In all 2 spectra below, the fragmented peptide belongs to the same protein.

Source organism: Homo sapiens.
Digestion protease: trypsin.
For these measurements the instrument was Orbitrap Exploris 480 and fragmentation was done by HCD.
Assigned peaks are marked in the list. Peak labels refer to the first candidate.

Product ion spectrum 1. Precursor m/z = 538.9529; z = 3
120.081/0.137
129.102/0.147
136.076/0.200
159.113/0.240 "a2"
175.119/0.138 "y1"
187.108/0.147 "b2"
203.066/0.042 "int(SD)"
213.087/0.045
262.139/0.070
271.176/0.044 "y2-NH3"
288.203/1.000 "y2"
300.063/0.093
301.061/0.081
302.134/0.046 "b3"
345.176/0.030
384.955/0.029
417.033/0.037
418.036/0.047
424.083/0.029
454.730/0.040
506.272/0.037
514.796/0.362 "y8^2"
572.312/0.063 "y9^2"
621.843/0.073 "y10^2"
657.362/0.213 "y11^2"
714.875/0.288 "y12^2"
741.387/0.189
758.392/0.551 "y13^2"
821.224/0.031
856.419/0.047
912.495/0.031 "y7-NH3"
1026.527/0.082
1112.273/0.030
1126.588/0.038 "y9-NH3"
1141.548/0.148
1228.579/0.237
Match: VSDAVDVRQELDLR 99%

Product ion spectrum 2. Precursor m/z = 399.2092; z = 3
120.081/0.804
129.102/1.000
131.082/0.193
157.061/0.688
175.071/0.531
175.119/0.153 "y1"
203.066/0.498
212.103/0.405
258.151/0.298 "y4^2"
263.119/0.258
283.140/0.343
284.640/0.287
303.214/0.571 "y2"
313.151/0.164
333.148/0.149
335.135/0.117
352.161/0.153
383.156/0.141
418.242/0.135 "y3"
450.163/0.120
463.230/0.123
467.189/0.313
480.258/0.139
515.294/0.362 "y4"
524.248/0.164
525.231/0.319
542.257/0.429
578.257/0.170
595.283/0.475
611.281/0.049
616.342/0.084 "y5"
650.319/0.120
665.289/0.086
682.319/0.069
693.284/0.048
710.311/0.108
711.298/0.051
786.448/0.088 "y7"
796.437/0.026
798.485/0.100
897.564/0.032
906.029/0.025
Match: M[Oxidation]YVGLTPDKR 99%

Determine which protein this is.
DNA topoisomerase 3-alpha (TOP3A, Q13472).

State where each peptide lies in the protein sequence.
VSDAVDVRQELDLR (200-213), MYVGLTPDKR (549-558).

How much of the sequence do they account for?
Covered: 24 of 1001 residues = 2%.